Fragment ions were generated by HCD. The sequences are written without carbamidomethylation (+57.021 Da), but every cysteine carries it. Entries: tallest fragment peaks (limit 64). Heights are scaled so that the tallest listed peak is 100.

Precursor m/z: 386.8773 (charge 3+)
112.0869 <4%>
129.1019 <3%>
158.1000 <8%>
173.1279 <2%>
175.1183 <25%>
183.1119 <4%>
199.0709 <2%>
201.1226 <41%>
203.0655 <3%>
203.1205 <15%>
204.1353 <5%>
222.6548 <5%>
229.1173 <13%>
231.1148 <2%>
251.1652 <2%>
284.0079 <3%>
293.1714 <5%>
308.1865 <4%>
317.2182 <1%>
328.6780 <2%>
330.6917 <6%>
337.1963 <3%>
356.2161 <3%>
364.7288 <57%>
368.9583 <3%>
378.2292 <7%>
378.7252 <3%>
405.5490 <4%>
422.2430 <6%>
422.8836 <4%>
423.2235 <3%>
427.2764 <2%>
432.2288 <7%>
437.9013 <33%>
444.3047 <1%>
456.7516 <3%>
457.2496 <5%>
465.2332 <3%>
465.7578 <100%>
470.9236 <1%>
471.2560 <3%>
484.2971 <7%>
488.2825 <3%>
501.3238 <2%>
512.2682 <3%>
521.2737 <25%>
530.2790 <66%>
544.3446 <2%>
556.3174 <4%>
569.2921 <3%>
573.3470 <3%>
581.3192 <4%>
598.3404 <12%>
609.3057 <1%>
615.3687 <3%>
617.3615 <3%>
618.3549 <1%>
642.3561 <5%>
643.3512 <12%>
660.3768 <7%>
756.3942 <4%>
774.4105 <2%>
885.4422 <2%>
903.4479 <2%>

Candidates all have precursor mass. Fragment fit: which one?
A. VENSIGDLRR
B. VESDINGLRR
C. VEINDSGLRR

B = VESDINGLRR. A count of matched b and y ions gives 6 for A, 12 for B and 8 for C.

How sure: very strong, 99%
Labelled peaks:
m/z 112.0869: immonium R-NH3
m/z 175.1183: y1
m/z 201.1226: a2
m/z 203.0655: internal-SD
m/z 222.6548: y3^2+
m/z 229.1173: b2
m/z 251.1652: y4^2+
m/z 308.1865: y5^2+
m/z 356.2161: y6-NH3^2+
m/z 364.7288: y6^2+
m/z 422.2430: y7^2+
m/z 427.2764: y3-NH3
m/z 444.3047: y3
m/z 456.7516: y8-H2O^2+
m/z 457.2496: y8-NH3^2+
m/z 465.7578: y8^2+
m/z 484.2971: y4-NH3
m/z 501.3238: y4
m/z 521.2737: y9-H2O^2+
m/z 530.2790: y9^2+
m/z 598.3404: y5-NH3
m/z 615.3687: y5